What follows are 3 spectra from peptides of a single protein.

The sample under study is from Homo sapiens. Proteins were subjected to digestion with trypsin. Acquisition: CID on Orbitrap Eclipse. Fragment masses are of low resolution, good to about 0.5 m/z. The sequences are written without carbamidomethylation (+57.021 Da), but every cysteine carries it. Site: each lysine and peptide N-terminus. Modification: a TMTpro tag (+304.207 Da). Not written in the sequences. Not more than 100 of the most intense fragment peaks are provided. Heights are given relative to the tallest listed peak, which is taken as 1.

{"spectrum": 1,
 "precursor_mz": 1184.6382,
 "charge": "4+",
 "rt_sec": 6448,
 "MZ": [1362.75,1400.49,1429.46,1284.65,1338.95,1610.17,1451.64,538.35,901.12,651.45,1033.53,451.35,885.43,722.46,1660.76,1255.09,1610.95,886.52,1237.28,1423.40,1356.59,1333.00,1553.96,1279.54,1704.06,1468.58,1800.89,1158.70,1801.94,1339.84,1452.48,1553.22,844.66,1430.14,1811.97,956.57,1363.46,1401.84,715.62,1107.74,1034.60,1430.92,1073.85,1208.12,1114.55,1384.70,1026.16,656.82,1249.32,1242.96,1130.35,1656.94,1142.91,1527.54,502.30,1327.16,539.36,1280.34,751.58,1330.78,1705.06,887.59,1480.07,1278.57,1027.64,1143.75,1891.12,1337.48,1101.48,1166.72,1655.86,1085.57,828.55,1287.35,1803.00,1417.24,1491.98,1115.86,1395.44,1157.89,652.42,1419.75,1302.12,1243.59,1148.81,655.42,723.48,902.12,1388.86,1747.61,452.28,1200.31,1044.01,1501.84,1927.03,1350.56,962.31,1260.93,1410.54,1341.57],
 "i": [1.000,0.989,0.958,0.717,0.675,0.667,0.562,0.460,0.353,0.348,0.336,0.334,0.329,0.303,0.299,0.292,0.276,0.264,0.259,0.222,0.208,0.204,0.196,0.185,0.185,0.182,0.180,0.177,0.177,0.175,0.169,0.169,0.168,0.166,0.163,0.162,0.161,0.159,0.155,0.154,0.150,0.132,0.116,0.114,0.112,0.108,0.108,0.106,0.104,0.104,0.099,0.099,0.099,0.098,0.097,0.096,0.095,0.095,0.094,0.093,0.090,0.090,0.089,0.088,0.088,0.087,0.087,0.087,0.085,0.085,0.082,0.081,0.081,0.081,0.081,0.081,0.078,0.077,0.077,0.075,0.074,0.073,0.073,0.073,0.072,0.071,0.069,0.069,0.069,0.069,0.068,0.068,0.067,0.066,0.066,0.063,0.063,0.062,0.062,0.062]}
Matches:
* TFSFVM[Oxidation]PSLVEEIPLDKDDLGFITSSQSAAYAISK: 99%
Fragment assignments:
| m/z | ion |
|---|---|
| 451.35 | y1 |
| 452.28 | y1 isotope |
| 538.35 | y2 |
| 539.36 | y2 isotope |
| 651.45 | y3 |
| 652.42 | y3 isotope |
| 722.46 | y4 |
| 723.48 | y4 isotope |
| 885.43 | y5 |
| 901.12 | b13++ |
| 956.57 | y6 |
| 1027.64 | y7 |
| 1033.53 | b6 |
| 1034.60 | b6 isotope |
| 1114.55 | y8 |
| 1330.78 | b9 |
| 1337.48 | b18++ |
| 1363.46 | y20++ |
| 1419.75 | y21++ |
| 1451.64 | b20++ |
| 1468.58 | y22++ |
| 1480.07 | b21++ |
| 1553.22 | b22++ |
| 1610.17 | b23++ |
| 1704.06 | b25++ |
| 1747.61 | b26++ |
| 1800.89 | b13 |
| 1801.94 | b13 isotope |

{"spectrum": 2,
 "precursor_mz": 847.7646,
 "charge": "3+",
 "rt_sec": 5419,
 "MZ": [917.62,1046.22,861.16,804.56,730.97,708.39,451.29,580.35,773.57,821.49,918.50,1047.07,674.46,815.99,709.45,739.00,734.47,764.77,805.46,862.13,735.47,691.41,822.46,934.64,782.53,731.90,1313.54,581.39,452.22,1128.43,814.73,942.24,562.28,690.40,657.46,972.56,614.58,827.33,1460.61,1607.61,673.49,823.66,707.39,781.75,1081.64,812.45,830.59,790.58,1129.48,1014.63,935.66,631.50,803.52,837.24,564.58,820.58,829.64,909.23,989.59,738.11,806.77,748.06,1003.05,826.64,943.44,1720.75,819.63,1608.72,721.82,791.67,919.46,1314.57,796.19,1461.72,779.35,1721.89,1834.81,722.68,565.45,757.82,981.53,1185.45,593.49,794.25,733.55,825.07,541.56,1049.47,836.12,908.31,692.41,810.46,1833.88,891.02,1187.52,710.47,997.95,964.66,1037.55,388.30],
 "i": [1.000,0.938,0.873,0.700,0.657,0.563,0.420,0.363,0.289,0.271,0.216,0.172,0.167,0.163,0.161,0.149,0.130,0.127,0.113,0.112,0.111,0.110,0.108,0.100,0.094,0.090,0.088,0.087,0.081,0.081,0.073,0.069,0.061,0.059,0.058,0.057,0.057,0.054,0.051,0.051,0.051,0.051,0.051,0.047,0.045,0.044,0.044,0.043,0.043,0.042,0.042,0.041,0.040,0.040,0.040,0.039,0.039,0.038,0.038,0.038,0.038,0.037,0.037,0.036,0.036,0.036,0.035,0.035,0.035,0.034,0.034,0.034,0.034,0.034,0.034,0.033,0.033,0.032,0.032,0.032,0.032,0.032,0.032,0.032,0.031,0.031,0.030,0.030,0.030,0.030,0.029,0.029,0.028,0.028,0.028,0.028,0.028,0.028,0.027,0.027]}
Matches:
* TCCTDWGQFFLIQEK: 99%
Fragment assignments:
| m/z | ion |
|---|---|
| 451.29 | y1 |
| 452.22 | y1 isotope |
| 580.35 | y2 |
| 581.39 | y2 isotope |
| 657.46 | b8++ |
| 690.40 | y3-H2O |
| 691.41 | y3-NH3 |
| 692.41 | y3-NH3 isotope |
| 707.39 | y9++ |
| 708.39 | y3 |
| 709.45 | y3 isotope |
| 721.82 | b9-H2O++ |
| 730.97 | b9++ |
| 803.52 | y4-H2O |
| 804.56 | b10++ |
| 821.49 | y4 |
| 822.46 | y4 isotope |
| 827.33 | b4 |
| 861.16 | b11++ |
| 917.62 | b12++ |
| 934.64 | y5 |
| 935.66 | y5 isotope |
| 981.53 | b13++ |
| 1046.22 | b14++ |
| 1081.64 | y6 |
| 1128.43 | b6 |
| 1129.48 | b6 isotope |
| 1185.45 | b7 |
| 1313.54 | b8 |
| 1314.57 | b8 isotope |
| 1460.61 | b9 |
| 1461.72 | b9 isotope |
| 1607.61 | b10 |
| 1608.72 | b10 isotope |
| 1720.75 | b11 |
| 1721.89 | b11 isotope |
| 1833.88 | b12 |
| 1834.81 | b12 isotope |

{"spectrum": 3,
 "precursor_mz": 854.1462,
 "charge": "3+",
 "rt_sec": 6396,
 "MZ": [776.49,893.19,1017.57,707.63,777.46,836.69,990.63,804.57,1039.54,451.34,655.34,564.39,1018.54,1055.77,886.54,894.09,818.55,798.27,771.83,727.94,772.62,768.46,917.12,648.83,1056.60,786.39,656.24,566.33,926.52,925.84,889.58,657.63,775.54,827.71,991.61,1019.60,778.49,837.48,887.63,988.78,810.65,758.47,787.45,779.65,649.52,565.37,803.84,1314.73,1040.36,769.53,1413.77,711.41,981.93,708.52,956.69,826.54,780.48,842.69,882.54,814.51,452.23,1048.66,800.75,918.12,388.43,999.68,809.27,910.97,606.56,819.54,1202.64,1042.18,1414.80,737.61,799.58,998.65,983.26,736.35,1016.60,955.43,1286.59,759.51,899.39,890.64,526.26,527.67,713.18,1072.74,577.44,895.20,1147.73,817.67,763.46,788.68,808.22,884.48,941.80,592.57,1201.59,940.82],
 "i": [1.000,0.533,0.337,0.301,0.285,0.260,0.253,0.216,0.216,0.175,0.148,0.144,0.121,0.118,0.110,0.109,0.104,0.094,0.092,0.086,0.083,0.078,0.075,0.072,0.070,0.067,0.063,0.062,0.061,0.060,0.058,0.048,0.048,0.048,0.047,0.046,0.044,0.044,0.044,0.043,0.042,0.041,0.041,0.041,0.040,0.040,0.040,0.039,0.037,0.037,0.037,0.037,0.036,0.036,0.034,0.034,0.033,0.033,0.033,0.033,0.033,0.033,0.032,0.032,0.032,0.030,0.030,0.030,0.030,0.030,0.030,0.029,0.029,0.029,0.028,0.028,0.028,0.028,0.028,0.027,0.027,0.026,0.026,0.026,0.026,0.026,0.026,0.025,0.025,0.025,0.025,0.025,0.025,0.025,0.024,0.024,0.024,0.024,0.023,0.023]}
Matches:
* TFSFVMPSLVEEIPLDK: 99%
Fragment assignments:
| m/z | ion |
|---|---|
| 451.34 | y1 |
| 452.23 | y1 isotope |
| 566.33 | y2 |
| 707.63 | b10++ |
| 758.47 | y4-H2O |
| 771.83 | b11++ |
| 776.49 | y4 |
| 777.46 | y4 isotope |
| 836.69 | b12++ |
| 886.54 | b5 |
| 889.58 | y5 |
| 890.64 | y5 isotope |
| 893.19 | b13++ |
| 1017.57 | b6 |
| 1055.77 | b16++ |
| 1147.73 | y7 |
| 1201.59 | b8 |
| 1314.73 | b9 |
| 1413.77 | b10 |
| 1414.80 | b10 isotope |

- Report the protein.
  Glucose-6-phosphate exchanger SLC37A4 (SLC37A4, O43826).

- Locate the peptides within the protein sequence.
  TFSFVMPSLVEEIPLDK (30-46), TFSFVMPSLVEEIPLDKDDLGFITSSQSAAYAISK (30-64), TCCTDWGQFFLIQEK (241-255).

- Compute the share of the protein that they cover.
  50 of 429 residues, which is 12%.